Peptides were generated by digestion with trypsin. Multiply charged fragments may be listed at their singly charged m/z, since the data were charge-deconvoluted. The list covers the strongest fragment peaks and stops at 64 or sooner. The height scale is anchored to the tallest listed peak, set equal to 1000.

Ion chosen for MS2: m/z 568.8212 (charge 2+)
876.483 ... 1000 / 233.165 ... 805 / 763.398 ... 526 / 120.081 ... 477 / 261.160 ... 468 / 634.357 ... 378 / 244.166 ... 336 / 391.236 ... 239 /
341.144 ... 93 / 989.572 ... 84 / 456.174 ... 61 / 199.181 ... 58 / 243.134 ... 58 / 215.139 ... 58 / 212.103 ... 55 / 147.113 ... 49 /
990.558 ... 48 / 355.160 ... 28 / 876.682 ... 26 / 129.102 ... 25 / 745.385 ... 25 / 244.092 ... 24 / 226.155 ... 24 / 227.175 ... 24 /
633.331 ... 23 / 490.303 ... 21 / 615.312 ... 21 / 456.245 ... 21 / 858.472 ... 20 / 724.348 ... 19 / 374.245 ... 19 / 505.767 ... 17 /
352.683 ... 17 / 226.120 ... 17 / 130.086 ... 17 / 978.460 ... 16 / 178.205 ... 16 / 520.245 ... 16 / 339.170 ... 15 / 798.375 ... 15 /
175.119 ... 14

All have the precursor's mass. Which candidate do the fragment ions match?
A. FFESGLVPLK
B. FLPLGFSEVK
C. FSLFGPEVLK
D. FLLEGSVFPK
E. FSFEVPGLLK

Best fit: D
b and y ions matched to peaks: 2 for A, 4 for B, 2 for C, 10 for D and 2 for E.

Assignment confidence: 99%
Fragment ions: 120.081: F immonium | 129.102: y1-H2O | 130.086: y1-NH3 | 147.113: y1 | 199.181: LL-CO internal | 215.139: LE-CO internal | 226.155: y2-H2O | 227.175: LL internal | 233.165: a2 | 243.134: LE internal | 244.166: y2 | 261.160: b2 | 374.245: b3 | 391.236: y3 | 490.303: y4 | 634.357: y6 | 745.385: y7-H2O | 763.398: y7 | 858.472: y8-H2O | 876.483: y8 | 989.572: y9